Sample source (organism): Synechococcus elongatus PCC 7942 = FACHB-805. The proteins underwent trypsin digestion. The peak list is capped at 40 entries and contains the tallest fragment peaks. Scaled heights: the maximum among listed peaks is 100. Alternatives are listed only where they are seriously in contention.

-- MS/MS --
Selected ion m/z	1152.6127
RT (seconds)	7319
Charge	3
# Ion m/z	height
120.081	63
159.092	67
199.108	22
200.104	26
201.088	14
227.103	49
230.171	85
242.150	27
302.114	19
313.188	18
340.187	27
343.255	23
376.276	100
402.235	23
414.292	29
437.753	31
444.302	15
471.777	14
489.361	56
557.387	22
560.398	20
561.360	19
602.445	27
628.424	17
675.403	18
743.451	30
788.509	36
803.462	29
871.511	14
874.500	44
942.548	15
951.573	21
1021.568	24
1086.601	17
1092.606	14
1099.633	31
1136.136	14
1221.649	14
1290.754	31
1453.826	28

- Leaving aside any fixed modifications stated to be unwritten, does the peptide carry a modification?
  Yes, the peptide carries a TMT 6/10/11-plex tag on the N-terminus and a TMT 6/10/11-plex tag on K26.

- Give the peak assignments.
  y1 +K[TMT6plex] 376.276
y2 +L 489.361
y3 +L 602.445
y5 +GE 788.509
y6 +Y 951.573
y9 +PEL 1290.754
b1 +[TMT6plex]-I 343.255
b2 +A 414.292
b3 +F 561.360
b4 +N 675.403
b5 +Q 803.462
b6 +A 874.500
b7 +F 1021.568
b8 +A 1092.606
b9 +E 1221.649
int. TP 199.108
int. QA 200.104
int. AE 201.088
int. PE 227.103
int. AGL 242.150
int. DW 302.114
int. PEL 340.187
Imm-F 120.081
Imm-W 159.092
cleaved tag 230.171

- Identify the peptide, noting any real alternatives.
    [TMT6plex]-IAFNQAFAEAGLDWDWTPELYGELLK[TMT6plex] | highly likely
Probably co-isolated: [TMT6plex]-TLLADQAQESGQK[TMT6plex]LETVIQAFIQALPSVAPDQAQALK[TMT6plex]/4 at m/z 1152.91, with b2 444.302, b3 557.387, y3 560.398, b4 628.424, b5 743.451, b6 871.511, b7 942.548, y8 1099.633, y12 1453.826